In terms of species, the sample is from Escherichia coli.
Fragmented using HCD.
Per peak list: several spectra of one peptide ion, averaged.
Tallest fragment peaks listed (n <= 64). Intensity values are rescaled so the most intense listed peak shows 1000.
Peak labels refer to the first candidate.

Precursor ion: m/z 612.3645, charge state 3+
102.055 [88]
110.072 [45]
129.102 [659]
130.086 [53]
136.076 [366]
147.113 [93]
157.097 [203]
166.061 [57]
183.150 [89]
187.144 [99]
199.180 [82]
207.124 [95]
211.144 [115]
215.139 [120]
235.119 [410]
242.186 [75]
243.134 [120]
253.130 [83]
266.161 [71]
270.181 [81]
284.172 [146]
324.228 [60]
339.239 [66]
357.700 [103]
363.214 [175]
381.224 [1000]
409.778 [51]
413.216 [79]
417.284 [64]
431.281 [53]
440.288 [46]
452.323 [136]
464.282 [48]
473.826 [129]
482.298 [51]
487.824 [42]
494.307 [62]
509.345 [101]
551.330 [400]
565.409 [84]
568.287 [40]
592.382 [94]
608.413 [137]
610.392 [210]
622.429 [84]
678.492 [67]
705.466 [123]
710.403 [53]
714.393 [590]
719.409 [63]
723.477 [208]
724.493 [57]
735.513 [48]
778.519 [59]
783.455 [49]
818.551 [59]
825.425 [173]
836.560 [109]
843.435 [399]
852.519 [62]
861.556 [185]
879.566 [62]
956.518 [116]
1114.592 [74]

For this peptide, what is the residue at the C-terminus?
K = lysine.

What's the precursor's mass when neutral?
First m/z − 1.00728, then × 3: 1834.072 Da.

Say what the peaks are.
102.055	Imm-E
110.072	Imm-H
129.102	a1
130.086	y1-NH3
136.076	Imm-Y
147.113	y1
157.097	b1
183.150	internal-PL-CO
187.144	internal-TL-CO
207.124	internal-PH-CO
211.144	internal-PL
215.139	internal-TL
235.119	internal-PH
242.186	a2
243.134	internal-LE
266.161	y2-H2O
270.181	b2
284.172	y2
324.228	internal-PLL
339.239	internal-IKP
357.700	y6^2
363.214	y3-H2O
381.224	y3
413.216	y7-H2O^2
431.281	b8-H2O^2
440.288	b8^2
452.323	internal-IKPL
482.298	internal-PLLGT
487.824	b9-H2O^2
494.307	y4
551.330	y5
608.413	b5
710.403	y13-H2O^2
714.393	y6
719.409	y13^2
778.519	b7
783.455	y14^2
825.425	y7-H2O
843.435	y7
861.556	b8-H2O
879.566	b8
956.518	y8
1114.592	y10

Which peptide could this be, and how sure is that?
[+43.0058]-LIKPLLGTLEYGLPHK [0.99]

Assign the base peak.
m/z 381.224, ion y3, the last 3 residues (PHK), charge 1+.

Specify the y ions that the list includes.
y1, y2, y3, y4, y5, y6, y7, y8, y10, y13 and y14.

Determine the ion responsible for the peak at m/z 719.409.
The peak at m/z 719.409 comes from y13^2, that is, the last 13 residues (PLLGTLEYGLPHK), charge 2+.